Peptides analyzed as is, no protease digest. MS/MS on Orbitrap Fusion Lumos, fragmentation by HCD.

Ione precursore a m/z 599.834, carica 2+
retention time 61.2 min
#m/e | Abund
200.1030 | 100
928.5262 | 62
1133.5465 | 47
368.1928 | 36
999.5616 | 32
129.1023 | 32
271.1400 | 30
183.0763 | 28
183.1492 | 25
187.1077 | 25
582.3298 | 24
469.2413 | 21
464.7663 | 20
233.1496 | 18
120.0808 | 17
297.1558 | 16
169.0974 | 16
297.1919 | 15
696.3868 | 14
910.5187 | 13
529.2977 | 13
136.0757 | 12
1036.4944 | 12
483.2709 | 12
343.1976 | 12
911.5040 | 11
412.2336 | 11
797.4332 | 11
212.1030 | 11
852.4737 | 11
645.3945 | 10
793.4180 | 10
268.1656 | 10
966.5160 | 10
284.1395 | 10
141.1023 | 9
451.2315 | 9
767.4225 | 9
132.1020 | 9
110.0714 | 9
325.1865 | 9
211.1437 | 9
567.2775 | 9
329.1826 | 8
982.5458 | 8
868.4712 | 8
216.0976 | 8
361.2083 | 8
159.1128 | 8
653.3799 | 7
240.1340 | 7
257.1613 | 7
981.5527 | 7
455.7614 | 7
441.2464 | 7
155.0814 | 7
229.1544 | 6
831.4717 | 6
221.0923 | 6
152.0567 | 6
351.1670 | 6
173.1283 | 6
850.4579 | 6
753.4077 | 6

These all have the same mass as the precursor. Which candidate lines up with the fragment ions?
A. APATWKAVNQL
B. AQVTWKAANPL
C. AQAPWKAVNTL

Candidate C: AQAPWKAVNTL. Series b and y, matched ions: 3 for A, 5 for B and 13 for C.

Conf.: very high, 99%
Annotation: 132.10 is y1 | 141.10 is AP-28 internal | 169.10 is AP internal | 183.08 is b2-17 | 200.10 is b2 | 216.10 is NT internal | 233.15 is y2 | 271.14 is b3 | 284.14 is PW internal | 297.16 is QAP internal | 329.18 is y3-18 | 351.17 is b4-17 | 368.19 is b4 | 412.23 is PWK internal | 455.76 is y8-18^2+ | 464.77 is y8^2+ | 483.27 is APWK internal | 645.39 is y6 | 696.39 is PWKAVN internal | 753.41 is b7 | 831.47 is y7 | 852.47 is b8 | 910.52 is y8-18 | 911.50 is y8-17 | 928.53 is y8 | 966.52 is b9 | 981.55 is y9-18 | 999.56 is y9